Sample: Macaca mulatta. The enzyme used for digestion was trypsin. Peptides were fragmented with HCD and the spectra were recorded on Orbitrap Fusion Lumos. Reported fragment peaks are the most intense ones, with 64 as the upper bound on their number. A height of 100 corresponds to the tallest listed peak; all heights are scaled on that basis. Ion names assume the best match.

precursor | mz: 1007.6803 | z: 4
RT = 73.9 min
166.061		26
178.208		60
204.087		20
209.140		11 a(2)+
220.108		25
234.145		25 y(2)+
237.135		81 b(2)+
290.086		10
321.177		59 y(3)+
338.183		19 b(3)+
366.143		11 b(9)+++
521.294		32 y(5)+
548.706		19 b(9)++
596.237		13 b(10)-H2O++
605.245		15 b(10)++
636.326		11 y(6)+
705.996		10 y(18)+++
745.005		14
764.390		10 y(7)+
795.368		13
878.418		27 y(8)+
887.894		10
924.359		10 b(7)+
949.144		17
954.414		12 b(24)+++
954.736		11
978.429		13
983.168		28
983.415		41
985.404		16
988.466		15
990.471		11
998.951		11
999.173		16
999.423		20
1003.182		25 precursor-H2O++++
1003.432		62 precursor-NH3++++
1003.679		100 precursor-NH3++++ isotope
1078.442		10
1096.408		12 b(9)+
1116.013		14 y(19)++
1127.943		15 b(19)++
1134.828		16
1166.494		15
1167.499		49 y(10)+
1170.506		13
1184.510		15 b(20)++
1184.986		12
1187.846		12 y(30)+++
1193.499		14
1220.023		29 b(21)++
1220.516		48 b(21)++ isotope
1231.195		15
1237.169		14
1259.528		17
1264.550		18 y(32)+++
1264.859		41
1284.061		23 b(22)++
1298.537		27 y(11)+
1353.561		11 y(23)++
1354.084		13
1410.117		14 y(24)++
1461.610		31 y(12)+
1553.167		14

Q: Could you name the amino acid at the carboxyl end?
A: K, lysine.

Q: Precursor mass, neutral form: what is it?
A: 4026.692 Da, from (m/z − 1.00728) × 4.

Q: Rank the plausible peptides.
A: VHTEC[+57.0215]C[+57.0215]HGDLLEC[+57.0215]ADDRADLAKYMC[+57.0215]ENQDSISSK
Assignment confidence: very strong

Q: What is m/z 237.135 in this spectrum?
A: The peak at m/z 237.135 is assigned to b(2)+, which represents the first 2 residues (VH), charge 1+.

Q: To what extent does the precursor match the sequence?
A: Calc. m/z 1007.6800, error +0.3 ppm.

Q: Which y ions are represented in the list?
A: y2, y3, y5, y6, y7, y8, y10, y11, y12, y18, y19, y23, y24, y30 and y32.

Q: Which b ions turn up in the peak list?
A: b2, b3, b7, b9, b10, b19, b20, b21, b22 and b24.